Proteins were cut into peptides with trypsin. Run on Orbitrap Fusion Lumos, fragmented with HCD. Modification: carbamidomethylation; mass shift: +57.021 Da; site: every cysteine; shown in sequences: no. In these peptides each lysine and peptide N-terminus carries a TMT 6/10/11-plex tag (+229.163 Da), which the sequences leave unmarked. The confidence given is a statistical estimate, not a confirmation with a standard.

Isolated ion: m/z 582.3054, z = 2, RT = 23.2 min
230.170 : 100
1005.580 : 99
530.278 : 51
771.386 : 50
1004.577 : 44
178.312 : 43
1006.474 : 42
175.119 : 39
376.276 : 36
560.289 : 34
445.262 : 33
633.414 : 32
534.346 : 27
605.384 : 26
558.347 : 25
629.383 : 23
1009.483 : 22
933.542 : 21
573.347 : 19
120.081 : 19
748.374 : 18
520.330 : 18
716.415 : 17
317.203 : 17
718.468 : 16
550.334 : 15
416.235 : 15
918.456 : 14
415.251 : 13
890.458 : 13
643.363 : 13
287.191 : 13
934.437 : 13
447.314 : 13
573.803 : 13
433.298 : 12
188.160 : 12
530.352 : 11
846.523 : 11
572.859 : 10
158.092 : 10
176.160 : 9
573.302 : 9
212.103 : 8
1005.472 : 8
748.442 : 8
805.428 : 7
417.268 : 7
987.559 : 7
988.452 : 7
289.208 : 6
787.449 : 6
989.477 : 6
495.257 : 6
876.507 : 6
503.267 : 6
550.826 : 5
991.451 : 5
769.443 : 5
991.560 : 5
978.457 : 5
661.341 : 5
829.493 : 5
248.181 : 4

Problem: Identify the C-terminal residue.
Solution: Arginine (R)

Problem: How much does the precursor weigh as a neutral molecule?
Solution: From (m/z − 1.00728) × 2 we get 1162.596 Da.

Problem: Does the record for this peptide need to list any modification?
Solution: None to report.

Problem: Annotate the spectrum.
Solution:
  175.119 y1 +R
  661.341 y6
  748.374 y7 +S
  287.191 b1 +G
  416.235 b2 +E
  503.267 b3 +S
  560.289 b4 +G
  771.386 b6 +PN
  918.456 b7 +F
  158.092 y1-17
  890.458 a7
  573.302 parent-18^2+
  120.081 imm(F)
  230.170 whole tag

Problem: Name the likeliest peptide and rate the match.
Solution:
- GESGPNFAR (99%)
Likely also present: SQLASAK [z=2] - y1 376.276, b2 445.262, y2 447.314, y3 534.346, b3 558.347, y4 605.384, b4 629.383, b5 716.415, y5 718.468, b6 787.449, y6 846.523